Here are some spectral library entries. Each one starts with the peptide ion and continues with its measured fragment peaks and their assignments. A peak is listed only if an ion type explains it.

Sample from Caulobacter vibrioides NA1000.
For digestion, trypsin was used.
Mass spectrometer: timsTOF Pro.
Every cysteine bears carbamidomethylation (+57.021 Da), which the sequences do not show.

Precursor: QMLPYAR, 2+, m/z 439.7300
409.221	47	y3
430.723	99	precursor-H2O 2+
488.259	92	y4-H2O
489.249	302	y4-NH3
506.274	999	y4
619.363	247	y5
750.385	75	y6
How sure: very strong